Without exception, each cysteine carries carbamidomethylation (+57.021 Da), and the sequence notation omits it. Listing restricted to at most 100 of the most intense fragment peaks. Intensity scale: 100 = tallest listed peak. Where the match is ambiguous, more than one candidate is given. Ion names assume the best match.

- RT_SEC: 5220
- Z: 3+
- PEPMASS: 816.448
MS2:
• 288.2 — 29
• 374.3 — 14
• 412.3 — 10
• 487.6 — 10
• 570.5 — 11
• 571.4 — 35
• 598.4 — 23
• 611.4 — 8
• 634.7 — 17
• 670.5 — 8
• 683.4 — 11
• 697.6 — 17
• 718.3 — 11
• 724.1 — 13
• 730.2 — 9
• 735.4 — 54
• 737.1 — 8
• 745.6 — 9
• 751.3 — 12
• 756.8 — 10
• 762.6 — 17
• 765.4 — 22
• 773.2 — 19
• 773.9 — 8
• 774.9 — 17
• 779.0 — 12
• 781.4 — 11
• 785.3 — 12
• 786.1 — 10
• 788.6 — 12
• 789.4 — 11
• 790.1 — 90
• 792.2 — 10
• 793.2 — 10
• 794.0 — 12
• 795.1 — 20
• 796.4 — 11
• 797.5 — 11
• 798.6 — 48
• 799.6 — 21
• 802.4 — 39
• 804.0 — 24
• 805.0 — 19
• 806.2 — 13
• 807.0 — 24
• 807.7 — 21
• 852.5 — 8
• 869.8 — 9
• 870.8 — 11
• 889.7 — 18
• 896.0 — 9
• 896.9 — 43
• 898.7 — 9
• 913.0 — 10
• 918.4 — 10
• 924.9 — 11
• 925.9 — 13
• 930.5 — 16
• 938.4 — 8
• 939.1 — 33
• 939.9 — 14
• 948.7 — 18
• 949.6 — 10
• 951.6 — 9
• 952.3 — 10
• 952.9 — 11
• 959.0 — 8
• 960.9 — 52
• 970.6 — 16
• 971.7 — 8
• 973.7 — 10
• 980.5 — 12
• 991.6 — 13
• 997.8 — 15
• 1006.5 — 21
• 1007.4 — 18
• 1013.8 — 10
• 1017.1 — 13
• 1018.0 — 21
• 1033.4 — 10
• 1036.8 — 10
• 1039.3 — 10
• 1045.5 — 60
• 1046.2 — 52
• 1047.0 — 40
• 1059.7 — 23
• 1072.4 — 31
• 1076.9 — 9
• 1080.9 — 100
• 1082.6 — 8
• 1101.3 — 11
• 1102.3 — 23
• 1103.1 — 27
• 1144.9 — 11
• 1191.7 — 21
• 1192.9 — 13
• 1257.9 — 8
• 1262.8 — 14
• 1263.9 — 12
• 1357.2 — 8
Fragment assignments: none made
Assignment: unidentified

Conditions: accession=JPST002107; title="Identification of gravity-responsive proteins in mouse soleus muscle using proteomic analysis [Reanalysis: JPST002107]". The sample was sourced from Mus musculus. The protease here was trypsin. Fragmentation was carried out by CID, with LTQ Orbitrap Elite as the instrument. Fragment m/z values are accurate only to about 0.5.